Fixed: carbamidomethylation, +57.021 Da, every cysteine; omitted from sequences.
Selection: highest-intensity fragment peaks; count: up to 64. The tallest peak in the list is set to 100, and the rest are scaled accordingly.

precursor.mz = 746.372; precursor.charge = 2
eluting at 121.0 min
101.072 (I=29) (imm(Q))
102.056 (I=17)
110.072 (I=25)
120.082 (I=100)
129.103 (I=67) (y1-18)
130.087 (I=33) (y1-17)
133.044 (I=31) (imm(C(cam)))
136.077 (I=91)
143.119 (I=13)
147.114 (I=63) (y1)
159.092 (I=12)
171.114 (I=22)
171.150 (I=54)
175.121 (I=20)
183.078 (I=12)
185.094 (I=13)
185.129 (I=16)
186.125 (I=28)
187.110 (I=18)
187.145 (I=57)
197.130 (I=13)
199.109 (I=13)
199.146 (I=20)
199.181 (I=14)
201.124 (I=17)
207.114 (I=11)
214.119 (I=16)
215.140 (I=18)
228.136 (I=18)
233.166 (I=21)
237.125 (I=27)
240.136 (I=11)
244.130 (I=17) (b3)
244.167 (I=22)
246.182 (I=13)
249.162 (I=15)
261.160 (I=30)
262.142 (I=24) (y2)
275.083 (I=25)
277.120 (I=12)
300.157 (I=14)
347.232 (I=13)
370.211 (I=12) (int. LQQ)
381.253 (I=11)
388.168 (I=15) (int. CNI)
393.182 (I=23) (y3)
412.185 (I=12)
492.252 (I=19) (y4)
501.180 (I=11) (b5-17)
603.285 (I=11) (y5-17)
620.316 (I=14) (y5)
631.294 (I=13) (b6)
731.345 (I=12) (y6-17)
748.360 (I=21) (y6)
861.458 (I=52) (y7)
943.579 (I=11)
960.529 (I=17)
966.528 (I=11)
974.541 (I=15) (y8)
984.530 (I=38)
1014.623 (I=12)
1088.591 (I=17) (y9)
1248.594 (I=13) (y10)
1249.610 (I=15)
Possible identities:
1. SGVCNILQQVMDK (prob. 99%)
PTMs: only the fixed ones
Backbone bonds with an ion: 10 of 12
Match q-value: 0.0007
Source protein: Protein FMP42 (CAALFM_CR04760CA, Q59MZ6)
Position in protein: 491-503
Species: Candida albicans
Termini: one end was not made by the enzyme

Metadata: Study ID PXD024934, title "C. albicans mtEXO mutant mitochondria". Organism of origin: Candida albicans. Isolated mitochondria; filter-aided sample preparation with trypsin digestion on 30 kDa spin filters; LC-MS/MS on an LTQ Orbitrap Elite. Cleaved with trypsin. Acquisition details: instrument LTQ Orbitrap Elite, fragmentation HCD.